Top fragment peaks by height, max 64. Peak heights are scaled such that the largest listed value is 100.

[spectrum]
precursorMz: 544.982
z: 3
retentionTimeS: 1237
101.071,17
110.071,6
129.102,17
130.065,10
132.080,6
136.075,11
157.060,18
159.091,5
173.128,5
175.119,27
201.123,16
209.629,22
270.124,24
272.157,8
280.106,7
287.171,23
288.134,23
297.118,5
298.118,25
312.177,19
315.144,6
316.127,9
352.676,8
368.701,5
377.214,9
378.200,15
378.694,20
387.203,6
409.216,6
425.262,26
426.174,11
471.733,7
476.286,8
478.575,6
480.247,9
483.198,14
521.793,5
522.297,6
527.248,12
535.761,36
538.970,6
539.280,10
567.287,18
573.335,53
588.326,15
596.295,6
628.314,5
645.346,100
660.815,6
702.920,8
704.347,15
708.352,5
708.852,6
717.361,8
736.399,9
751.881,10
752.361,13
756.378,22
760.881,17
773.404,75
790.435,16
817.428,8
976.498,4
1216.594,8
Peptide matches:
#1 EVLKELGKYPVTTR | probable, 90%
Mods: none
Formula: C74H125N19O22
Theoretical neutral mass: 1631.9247 Da
Protein match: Fumarate hydratase class I (Amuc_2144, B2UPS4)
Residues: 368-381
Protein's organism: Akkermansia muciniphila
What each peak is: immonium Y (136.075) | y1 (175.119) | a2 (201.123) | y5(2+) (287.171) | y6(2+) (368.701) | y3 (377.214) | y4 (476.286) | b9-17(2+) (522.297) | y5 (573.335) | y12(2+) (702.920) | y6 (736.399)
Another precursor seems to contribute: EWQGYLHR (2+, m/z 544.77): y2 (312.177) | b2 (316.127) | y3 (425.262) | y4 (588.326) | y5 (645.346) | y6 (773.404)

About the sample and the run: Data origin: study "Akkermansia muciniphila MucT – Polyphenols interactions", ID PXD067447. The sample was taken from Akkermansia muciniphila ATCC BAA-835. Cell pellets lysed by sonication in Tris buffer, proteins reduced, alkylated and trypsin digested; peptides analysed by nanoLC-MS/MS on an nLC1000 with an Orbitrap Exploris 480. Conditions of this sample: strain: MucT (ATCC BAA-835); material: cells; medium: basal medium; treatment: vehicle control; time: 21 h. The peptides result from digestion with trypsin. Fragmentation was carried out by HCD, with Orbitrap Exploris 480 as the instrument.